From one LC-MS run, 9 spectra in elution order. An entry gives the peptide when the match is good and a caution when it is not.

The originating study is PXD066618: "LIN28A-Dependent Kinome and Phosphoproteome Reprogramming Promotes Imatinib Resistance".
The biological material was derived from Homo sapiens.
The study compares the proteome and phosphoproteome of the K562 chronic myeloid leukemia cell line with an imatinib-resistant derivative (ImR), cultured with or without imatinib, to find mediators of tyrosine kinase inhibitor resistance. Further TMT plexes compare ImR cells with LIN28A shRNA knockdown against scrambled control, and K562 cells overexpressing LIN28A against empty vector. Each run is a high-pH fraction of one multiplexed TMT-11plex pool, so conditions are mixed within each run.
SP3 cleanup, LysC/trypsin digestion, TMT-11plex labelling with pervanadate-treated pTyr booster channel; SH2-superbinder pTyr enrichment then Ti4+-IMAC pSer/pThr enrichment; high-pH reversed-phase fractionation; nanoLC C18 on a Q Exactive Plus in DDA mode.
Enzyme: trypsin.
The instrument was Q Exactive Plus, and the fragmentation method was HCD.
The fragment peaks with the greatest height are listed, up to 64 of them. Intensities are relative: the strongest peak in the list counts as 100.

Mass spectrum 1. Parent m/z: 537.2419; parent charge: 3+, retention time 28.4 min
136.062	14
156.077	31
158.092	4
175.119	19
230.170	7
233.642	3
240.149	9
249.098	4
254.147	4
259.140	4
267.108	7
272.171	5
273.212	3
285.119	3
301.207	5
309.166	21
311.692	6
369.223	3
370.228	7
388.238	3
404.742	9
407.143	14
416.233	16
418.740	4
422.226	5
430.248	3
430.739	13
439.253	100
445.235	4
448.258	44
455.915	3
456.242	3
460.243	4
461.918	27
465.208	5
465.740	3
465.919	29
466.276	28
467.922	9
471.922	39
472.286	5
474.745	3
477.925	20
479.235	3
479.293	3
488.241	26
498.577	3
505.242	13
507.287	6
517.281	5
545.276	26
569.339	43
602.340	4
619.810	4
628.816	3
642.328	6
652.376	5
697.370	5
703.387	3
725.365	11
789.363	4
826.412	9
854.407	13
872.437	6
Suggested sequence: [TMT6plex]-AS[Phospho]HSS[Phospho]ERPPPR
Confidence: low
Not ruled out: [TMT6plex]-AS[Phospho]HS[Phospho]SERPPPR - very low; [TMT6plex]-ASHS[Phospho]S[Phospho]ERPPPR - very low
Neutral mass: 1608.704 Da
Fragment ions (best match): 158.092 [y(1)-NH3]; 175.119 [y(1)]; 230.170 [cleaved tag]; 233.642 [y(4) 2+]; 254.147 [b(3)-H3PO4 2+]; 272.171 [y(2)]; 273.212 [a(1)]; 301.207 [b(1)]; 311.692 [y(5) 2+]; 369.223 [y(3)]; 370.228 [b(2)-H3PO4]; 466.276 [y(4)]; 507.287 [b(3)-H3PO4]

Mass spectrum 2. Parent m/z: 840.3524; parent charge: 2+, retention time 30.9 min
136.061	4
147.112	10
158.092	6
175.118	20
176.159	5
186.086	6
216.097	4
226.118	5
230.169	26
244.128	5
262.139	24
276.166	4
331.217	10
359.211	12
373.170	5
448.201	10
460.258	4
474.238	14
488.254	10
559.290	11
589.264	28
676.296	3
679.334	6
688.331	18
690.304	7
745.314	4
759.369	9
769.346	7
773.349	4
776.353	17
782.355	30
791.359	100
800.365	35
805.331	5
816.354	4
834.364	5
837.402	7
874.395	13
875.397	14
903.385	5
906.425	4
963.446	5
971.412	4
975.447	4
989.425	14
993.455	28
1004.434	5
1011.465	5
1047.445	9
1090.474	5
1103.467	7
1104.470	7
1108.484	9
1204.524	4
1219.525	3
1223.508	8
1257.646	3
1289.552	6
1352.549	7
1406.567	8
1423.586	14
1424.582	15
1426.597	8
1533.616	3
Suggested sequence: [TMT6plex]-EDDSS[Phospho]ASTSQSTR
Confidence: medium
Not ruled out: [TMT6plex]-EDDSSAS[Phospho]TSQSTR - very low
Neutral mass: 1678.690 Da
Fragment ions (best match): 158.092 [y(1)-NH3]; 175.118 [y(1)]; 230.169 [cleaved tag]; 276.166 [y(2)]; 331.217 [a(1)]; 359.211 [b(1)]; 474.238 [b(2)]; 589.264 [b(3)]; 676.296 [b(4)]; 679.334 [y(6)]; 745.314 [b(5)-H3PO4]; 791.359 [prec-H3PO4 2+]; 816.354 [b(6)-H3PO4]; 837.402 [y(8)]; 903.385 [b(7)-H3PO4]; 906.425 [y(9)-H3PO4]; 993.455 [y(10)-H3PO4]; 1004.434 [b(8)-H3PO4]; 1108.484 [y(11)-H3PO4]; 1219.525 [b(10)-H3PO4]; 1223.508 [y(12)-H3PO4]

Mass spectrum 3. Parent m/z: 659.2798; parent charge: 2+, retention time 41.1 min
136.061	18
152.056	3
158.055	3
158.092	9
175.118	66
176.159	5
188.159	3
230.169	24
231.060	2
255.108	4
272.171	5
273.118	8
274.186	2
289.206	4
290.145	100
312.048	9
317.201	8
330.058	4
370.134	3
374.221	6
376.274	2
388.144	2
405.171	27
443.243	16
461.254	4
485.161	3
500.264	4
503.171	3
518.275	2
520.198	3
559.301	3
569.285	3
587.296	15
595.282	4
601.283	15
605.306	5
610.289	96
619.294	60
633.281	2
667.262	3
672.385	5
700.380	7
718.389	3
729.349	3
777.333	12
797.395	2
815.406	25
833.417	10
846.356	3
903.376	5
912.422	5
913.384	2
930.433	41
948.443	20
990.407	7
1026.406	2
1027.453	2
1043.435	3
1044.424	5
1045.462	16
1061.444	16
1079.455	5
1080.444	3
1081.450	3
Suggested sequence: [TMT6plex]-SGS[Phospho]GSIDDDR
Confidence: medium
Not ruled out: [TMT6plex]-SGSGS[Phospho]IDDDR - very low
Neutral mass: 1316.545 Da
Fragment ions (best match): 158.092 [y(1)-NH3]; 175.118 [y(1)]; 230.169 [cleaved tag]; 231.060 [int(DD)]; 273.118 [y(2)-NH3]; 289.206 [a(1)]; 290.145 [y(2)]; 317.201 [b(1)]; 374.221 [b(2)]; 388.144 [y(3)-NH3]; 405.171 [y(3)]; 443.243 [b(3)-H3PO4]; 500.264 [b(4)-H3PO4]; 503.171 [y(4)-NH3]; 520.198 [y(4)]; 587.296 [b(5)-H3PO4]; 610.289 [prec-H3PO4 2+]; 633.281 [y(5)]; 667.262 [b(5)-H2O]; 700.380 [b(6)-H3PO4]; 777.333 [y(7)]; 815.406 [b(7)-H3PO4]; 846.356 [y(8)-H3PO4]; 903.376 [y(9)-H3PO4]; 913.384 [b(7)]; 930.433 [b(8)-H3PO4]; 1045.462 [b(9)-H3PO4]

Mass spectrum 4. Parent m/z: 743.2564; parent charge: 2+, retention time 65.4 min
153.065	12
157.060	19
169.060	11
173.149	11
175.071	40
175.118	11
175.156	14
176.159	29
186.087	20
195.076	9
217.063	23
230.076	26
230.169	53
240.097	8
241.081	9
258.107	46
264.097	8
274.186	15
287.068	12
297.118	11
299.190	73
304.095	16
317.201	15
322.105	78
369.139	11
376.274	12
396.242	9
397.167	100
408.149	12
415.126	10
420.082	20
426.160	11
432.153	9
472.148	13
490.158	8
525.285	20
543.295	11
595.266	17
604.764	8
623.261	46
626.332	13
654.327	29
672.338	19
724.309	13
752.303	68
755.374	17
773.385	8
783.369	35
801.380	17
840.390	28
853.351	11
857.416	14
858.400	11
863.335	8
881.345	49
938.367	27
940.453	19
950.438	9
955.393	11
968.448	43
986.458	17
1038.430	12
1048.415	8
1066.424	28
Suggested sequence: [TMT6plex]-S[Phospho]PEEEGQM[Oxidation]S[Phospho]S
Confidence: medium
Not ruled out: [TMT6plex]-S[Phospho]PEEEGQM[Oxidation]SS[Phospho] - very low
Neutral mass: 1484.498 Da
Fragment ions (best match): 175.071 [y(2)-H3PO4]; 186.087 [int(GQ)]; 230.169 [cleaved tag]; 322.105 [y(3)-H3PO4]; 396.242 [b(2)-H3PO4]; 397.167 [b(1)]; 420.082 [y(3)]; 525.285 [b(3)-H3PO4]; 595.266 [a(3)]; 623.261 [b(3)]; 654.327 [b(4)-H3PO4]; 724.309 [a(4)]; 752.303 [b(4)]; 783.369 [b(5)-H3PO4]; 840.390 [b(6)-H3PO4]; 853.351 [a(5)]; 863.335 [b(5)-H2O]; 881.345 [b(5)]; 938.367 [b(6)]; 968.448 [b(7)-H3PO4]; 1038.430 [a(7)]; 1048.415 [b(7)-H2O]; 1066.424 [b(7)]

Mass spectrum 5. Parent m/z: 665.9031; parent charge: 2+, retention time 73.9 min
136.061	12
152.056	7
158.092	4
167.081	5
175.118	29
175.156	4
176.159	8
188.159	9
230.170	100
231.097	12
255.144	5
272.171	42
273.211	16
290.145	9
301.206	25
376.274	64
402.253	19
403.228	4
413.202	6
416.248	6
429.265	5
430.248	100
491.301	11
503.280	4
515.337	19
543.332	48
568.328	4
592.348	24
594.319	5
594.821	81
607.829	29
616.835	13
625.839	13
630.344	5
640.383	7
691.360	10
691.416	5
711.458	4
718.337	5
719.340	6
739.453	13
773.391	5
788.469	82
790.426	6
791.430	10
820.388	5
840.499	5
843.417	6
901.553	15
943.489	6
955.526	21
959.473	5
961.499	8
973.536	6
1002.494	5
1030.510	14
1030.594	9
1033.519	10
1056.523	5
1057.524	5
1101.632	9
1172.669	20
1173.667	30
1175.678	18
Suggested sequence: [TMT6plex]-AELPVTDK[TMT6plex]
Confidence: high
Elemental formula: C54[13C]8H105N11[15N]2O18 | Backbone bonds with an ion: 7 of 7 | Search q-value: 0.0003 | Neutral mass: 1329.792 Da
Fragment ions: 230.170 [cleaved tag]; 273.211 [a(1)]; 301.206 [b(1)]; 376.274 [y(1)]; 402.253 [a(2)]; 413.202 [int(PVTD)]; 430.248 [b(2)]; 491.301 [y(2)]; 515.337 [a(3)]; 543.332 [b(3)]; 592.348 [y(3)]; 640.383 [b(4)]; 691.416 [y(4)]; 711.458 [a(5)]; 739.453 [b(5)]; 788.469 [y(5)]; 840.499 [b(6)]; 901.553 [y(6)]; 955.526 [b(7)]; 1030.594 [y(7)]

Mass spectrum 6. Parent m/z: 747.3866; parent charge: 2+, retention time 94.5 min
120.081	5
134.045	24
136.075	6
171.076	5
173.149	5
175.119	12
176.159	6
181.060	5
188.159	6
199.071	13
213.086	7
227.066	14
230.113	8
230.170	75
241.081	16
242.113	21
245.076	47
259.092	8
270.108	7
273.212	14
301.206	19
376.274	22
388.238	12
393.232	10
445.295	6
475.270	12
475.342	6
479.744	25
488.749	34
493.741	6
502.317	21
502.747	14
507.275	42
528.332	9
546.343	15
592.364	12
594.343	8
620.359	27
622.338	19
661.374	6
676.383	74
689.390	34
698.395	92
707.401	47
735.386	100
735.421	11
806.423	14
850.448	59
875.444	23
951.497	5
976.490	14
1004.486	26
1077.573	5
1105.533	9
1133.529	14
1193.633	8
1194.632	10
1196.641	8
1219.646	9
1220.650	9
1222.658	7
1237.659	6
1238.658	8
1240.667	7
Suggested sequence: [TMT6plex]-ASSFLDTS[Phospho]K[TMT6plex]
Confidence: high
Elemental formula: C57[13C]8H107N12[15N]2O23P | Backbone bonds with an ion: 8 of 8 | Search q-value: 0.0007 | Neutral mass: 1492.759 Da
Fragment ions: 120.081 [immonium F]; 230.170 [cleaved tag]; 273.212 [a(1)]; 301.206 [b(1)]; 376.274 [y(1)]; 388.238 [b(2)]; 445.295 [y(2)-H3PO4]; 475.270 [b(3)]; 546.343 [y(3)-H3PO4]; 594.343 [a(4)]; 622.338 [b(4)]; 661.374 [y(4)-H3PO4]; 698.395 [prec-H3PO4 2+]; 735.421 [b(5)]; 850.448 [b(6)]; 951.497 [b(7)]

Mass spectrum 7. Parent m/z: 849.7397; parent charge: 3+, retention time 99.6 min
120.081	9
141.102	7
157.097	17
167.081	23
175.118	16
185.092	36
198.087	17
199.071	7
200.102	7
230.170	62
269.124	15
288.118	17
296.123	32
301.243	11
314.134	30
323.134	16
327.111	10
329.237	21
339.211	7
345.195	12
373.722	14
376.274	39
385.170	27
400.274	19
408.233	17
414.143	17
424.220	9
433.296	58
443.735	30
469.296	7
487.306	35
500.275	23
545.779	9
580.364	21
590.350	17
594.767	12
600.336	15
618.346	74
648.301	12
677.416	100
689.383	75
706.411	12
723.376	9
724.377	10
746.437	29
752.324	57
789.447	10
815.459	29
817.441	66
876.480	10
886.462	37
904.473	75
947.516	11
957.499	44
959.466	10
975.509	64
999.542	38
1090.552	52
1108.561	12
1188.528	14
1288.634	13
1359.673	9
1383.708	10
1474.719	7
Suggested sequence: [TMT6plex]-VASMAQSAPSEAPSC[Carbamidomethyl]S[Phospho]PFGK[TMT6plex]
Confidence: high
Elemental formula: C100[13C]8H174N25[15N]2O37PS2 | Backbone bonds with an ion: 14 of 19 | Neutral mass: 2546.197 Da
Fragment ions: 120.081 [immonium F]; 157.097 [int(PS-CO)]; 167.081 [int(PS-H2O)]; 185.092 [int(PS)]; 200.102 [int(AQ)]; 230.170 [cleaved tag]; 288.118 [int(SEA)]; 296.123 [int(PSE-H2O)]; 301.243 [a(1)]; 314.134 [int(PSE)]; 329.237 [b(1)]; 339.211 [y(4) 2+]; 373.722 [y(5)-H3PO4 2+]; 376.274 [y(1)]; 385.170 [int(APSE)]; 400.274 [b(2)]; 433.296 [y(2)]; 469.296 [b(3)-H2O]; 487.306 [b(3)]; 545.779 [y(8)-H3PO4 2+]; 580.364 [y(3)]; 590.350 [a(4)]; 594.767 [y(8) 2+]; 600.336 [b(4)-H2O]; 618.346 [b(4)]; 677.416 [y(4)]; 689.383 [b(5)]; 746.437 [y(5)-H3PO4]; 789.447 [a(6)]; 817.441 [b(6)]; 876.480 [a(7)]; 886.462 [b(7)-H2O]; 904.473 [b(7)]; 947.516 [a(8)]; 957.499 [b(8)-H2O]; 975.509 [b(8)]; 1090.552 [y(8)-H3PO4]; 1188.528 [y(8)]; 1288.634 [b(11)]; 1359.673 [b(12)]; 1474.719 [y(12)-H3PO4]

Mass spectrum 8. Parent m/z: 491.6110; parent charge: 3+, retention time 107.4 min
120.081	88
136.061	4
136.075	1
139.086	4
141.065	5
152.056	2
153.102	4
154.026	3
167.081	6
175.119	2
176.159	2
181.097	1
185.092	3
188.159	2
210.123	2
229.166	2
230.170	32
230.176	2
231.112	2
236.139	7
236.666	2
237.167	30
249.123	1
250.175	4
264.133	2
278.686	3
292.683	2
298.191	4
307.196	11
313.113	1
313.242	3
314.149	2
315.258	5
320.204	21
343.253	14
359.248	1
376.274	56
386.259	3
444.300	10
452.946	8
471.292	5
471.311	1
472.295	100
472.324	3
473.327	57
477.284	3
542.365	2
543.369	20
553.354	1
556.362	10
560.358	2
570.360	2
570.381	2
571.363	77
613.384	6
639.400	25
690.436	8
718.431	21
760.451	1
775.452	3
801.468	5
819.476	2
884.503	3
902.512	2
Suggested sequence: [TMT6plex]-LEVFTT[Phospho]PK[TMT6plex]
Confidence: high
Elemental formula: C60[13C]8H112N11[15N]2O20P | Backbone bonds with an ion: 7 of 7 | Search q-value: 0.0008 | Neutral mass: 1471.811 Da
Fragment ions: 120.081 [immonium F]; 230.170 [cleaved tag]; 231.112 [int(FT-H2O)]; 237.167 [y(2) 2+]; 249.123 [int(FT)]; 278.686 [y(3)-H3PO4 2+]; 315.258 [a(1)]; 343.253 [b(1)]; 359.248 [y(1)-NH3]; 376.274 [y(1)]; 444.300 [a(2)]; 472.295 [b(2)]; 473.327 [y(2)]; 543.369 [a(3)]; 553.354 [b(3)-H2O]; 556.362 [y(3)-H3PO4]; 571.363 [b(3)]; 690.436 [a(4)]; 718.431 [b(4)]; 801.468 [b(5)-H2O]; 819.476 [b(5)]; 902.512 [b(6)-H3PO4]

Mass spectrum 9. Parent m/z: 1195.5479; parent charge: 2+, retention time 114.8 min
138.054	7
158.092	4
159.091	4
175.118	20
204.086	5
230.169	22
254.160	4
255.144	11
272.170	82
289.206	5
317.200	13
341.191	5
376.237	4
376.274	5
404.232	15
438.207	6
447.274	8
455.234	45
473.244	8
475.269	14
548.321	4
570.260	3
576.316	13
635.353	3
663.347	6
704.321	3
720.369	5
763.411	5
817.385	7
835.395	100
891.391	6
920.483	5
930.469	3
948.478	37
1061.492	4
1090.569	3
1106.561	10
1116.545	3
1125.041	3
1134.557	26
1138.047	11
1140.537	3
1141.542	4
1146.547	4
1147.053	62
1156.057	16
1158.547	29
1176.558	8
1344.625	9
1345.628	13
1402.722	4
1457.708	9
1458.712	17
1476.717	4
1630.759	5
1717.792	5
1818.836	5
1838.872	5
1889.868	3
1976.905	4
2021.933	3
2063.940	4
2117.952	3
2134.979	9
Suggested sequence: [TMT6plex]-SSATSGDIWPGLSAYDNS[Phospho]PR
Confidence: high
Elemental formula: C97[13C]4H154N26[15N]O38P | Backbone bonds with an ion: 11 of 19 | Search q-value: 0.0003 | Neutral mass: 2389.081 Da
Fragment ions: 158.092 [y(1)-NH3]; 159.091 [immonium W]; 175.118 [y(1)]; 230.169 [cleaved tag]; 254.160 [y(2)-H2O]; 255.144 [y(2)-NH3]; 272.170 [y(2)]; 289.206 [a(1)]; 317.200 [b(1)]; 341.191 [y(3)-H3PO4]; 376.237 [a(2)]; 404.232 [b(2)]; 447.274 [a(3)]; 455.234 [y(4)-H3PO4]; 475.269 [b(3)]; 548.321 [a(4)]; 570.260 [y(5)-H3PO4]; 576.316 [b(4)]; 635.353 [a(5)]; 663.347 [b(5)]; 720.369 [b(6)]; 817.385 [b(7)-H2O]; 835.395 [b(7)]; 891.391 [y(8)-H3PO4]; 920.483 [a(8)]; 930.469 [b(8)-H2O]; 948.478 [b(8)]; 1061.492 [y(10)-H3PO4]; 1106.561 [a(9)]; 1116.545 [b(9)-H2O]; 1134.557 [b(9)]; 1146.547 [prec-H3PO4 2+]; 1158.547 [y(11)-H3PO4]; 1344.625 [y(12)-H3PO4]; 1345.628 [y(12)-H3PO4 iso1]; 1457.708 [y(13)-H3PO4]